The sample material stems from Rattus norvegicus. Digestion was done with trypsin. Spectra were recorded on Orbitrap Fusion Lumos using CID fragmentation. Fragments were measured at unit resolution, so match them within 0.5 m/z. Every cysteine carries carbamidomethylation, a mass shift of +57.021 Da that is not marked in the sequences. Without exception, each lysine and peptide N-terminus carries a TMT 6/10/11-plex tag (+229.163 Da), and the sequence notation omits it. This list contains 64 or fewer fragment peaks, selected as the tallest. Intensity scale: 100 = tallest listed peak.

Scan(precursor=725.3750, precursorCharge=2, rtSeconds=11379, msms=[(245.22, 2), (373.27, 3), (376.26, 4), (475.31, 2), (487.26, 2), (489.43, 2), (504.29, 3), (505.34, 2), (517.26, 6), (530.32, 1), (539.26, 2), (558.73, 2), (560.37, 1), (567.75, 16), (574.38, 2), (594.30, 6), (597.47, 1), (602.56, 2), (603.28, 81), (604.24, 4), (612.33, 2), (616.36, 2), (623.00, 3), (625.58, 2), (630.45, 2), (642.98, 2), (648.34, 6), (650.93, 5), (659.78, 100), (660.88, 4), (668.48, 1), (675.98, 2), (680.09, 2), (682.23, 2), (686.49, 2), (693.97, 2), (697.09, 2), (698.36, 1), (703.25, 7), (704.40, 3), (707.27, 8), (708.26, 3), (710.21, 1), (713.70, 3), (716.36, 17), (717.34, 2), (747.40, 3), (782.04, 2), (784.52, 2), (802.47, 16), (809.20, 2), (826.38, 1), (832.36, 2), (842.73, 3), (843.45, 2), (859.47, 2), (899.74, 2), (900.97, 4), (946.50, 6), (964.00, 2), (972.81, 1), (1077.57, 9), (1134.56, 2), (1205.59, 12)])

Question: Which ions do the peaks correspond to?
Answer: y2 +LL = 245.22, y4 +GA = 373.27, y5 +M = 504.29, y7 +GS = 648.34, y8 +V = 747.40, b4 = 703.25, b5 +V = 802.47, b6 +G = 859.47, b7 +S = 946.50, b8 +M = 1077.57, b9 +G = 1134.56, b10 +A = 1205.59, p-H2O++ = 716.36, b4 isotope = 704.40

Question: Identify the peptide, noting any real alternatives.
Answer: EQSEVGSMGALL
Estimated probability: 0.99
Could also be: none

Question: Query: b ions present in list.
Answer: b4, b5, b6, b7, b8, b9 and b10.

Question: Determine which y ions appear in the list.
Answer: y2, y4, y5, y7 and y8.

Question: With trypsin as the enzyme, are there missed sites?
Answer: Zero missed sites.